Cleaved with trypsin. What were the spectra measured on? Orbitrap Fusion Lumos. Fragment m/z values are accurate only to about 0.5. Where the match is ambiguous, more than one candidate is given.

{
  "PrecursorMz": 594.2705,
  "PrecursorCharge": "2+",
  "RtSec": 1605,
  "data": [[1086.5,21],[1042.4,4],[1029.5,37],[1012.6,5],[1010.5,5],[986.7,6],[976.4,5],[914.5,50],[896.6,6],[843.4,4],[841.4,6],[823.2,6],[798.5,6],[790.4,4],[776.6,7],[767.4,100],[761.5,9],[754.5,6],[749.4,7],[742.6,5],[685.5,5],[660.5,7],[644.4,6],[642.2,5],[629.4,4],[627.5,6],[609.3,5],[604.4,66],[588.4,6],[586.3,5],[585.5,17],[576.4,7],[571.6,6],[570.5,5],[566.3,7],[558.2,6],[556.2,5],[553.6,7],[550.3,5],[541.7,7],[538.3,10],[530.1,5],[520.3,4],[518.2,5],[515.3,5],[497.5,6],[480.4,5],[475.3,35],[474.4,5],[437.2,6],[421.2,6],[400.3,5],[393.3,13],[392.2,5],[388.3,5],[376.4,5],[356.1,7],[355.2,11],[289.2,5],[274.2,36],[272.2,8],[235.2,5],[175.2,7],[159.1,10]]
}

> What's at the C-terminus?
The residue is arginine (R).

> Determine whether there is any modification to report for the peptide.
No, nothing to report.

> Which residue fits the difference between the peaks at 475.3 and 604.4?
The gap equals 129.1 and corresponds to glutamate (E), which has a residue mass of 129.0.

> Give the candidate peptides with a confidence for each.
TGDFYESVNR [very high, 99%]

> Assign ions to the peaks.
m/z 767.4: y6
m/z 604.4: y5
m/z 914.5: y7
m/z 1029.5: y8
m/z 274.2: b3
m/z 475.3: y4
m/z 1086.5: y9
m/z 585.5: precursor-H2O^2
m/z 393.3: a4
m/z 159.1: b2
m/z 272.2: y2-NH3
m/z 566.3: b5-H2O
m/z 749.4: y6-H2O
m/z 175.2: y1
m/z 896.6: y7-H2O
m/z 421.2: b4
m/z 556.2: a5
m/z 289.2: y2
m/z 388.3: y3

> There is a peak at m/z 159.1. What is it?
The signal at m/z 159.1 is annotated b2: the first 2 residues (TG), charge 1+.

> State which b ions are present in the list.
b2, b3 and b4.

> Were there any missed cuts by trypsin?
No site was missed.

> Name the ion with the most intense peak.
Assignment for m/z 767.4: y6, i.e. the last 6 residues (YESVNR), charge 1+.